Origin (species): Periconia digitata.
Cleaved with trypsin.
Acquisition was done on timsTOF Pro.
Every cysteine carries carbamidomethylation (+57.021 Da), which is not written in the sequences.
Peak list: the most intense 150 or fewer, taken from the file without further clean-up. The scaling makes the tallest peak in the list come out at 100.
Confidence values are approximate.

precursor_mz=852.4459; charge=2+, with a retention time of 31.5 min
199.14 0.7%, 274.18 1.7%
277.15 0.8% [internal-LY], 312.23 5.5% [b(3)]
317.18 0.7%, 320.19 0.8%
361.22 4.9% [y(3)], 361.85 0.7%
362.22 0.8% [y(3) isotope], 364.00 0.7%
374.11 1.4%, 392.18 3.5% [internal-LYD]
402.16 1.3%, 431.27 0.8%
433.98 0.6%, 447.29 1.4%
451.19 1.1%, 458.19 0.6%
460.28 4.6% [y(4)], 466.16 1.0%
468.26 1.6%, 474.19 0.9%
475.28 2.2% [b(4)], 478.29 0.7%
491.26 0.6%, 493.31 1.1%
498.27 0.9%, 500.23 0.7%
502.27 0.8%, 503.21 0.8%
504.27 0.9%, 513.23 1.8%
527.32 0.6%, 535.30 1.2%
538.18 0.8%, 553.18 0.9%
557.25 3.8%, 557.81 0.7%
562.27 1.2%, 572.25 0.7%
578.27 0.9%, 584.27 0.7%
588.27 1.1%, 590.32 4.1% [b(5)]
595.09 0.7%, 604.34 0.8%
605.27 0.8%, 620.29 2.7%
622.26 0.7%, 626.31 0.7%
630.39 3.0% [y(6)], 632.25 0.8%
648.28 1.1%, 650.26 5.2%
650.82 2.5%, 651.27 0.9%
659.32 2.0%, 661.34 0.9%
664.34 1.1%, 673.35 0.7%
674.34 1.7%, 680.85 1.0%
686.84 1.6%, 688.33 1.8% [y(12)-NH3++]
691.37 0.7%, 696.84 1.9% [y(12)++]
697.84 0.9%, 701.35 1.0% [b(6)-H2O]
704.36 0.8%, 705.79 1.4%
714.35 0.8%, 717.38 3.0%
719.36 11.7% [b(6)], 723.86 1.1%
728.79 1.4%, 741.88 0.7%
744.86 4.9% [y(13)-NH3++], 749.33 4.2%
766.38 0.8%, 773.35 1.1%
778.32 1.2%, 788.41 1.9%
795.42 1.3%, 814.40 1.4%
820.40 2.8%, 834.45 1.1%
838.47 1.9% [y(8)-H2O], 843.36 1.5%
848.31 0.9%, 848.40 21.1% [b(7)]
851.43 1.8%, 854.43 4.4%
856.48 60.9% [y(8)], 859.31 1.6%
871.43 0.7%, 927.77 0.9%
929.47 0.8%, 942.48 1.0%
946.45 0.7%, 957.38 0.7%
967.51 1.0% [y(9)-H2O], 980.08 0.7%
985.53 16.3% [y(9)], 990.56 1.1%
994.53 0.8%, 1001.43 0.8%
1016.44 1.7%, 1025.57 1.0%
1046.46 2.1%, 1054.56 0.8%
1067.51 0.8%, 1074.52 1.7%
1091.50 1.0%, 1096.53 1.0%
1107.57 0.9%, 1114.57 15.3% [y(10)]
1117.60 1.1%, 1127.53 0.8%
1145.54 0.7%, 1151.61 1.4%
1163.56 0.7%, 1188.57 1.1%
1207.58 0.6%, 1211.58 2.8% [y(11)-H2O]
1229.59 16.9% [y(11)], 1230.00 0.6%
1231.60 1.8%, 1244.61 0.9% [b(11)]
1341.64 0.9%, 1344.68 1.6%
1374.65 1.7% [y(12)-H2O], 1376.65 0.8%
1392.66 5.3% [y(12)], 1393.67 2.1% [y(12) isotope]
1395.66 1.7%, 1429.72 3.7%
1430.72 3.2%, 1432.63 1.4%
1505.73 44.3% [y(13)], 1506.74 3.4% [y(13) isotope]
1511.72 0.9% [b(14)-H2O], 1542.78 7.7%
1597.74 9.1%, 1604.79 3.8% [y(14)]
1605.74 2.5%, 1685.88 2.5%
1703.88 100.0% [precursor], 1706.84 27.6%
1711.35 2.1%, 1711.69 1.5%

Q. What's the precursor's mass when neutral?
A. 1702.877 Da, the result of (m/z minus 1.00728) times 2.

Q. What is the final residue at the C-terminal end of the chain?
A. Arginine, R.

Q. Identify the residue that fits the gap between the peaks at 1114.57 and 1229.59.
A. Gap 115.02: aspartate (D), residue mass 115.03.

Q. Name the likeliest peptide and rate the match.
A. VVLYDEEPEGIVSVR
Estimated probability: 0.99
Other candidates: n/a

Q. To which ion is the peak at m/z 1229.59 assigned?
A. The annotation at m/z 1229.59 is y(11), which stands for the last 11 residues (DEEPEGIVSVR), charge 1+.

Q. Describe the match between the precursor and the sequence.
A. The error is -0.3 ppm, given a calculated m/z of 852.4462.

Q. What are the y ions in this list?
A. y3, y4, y6, y8, y9, y10, y11, y12, y13 and y14.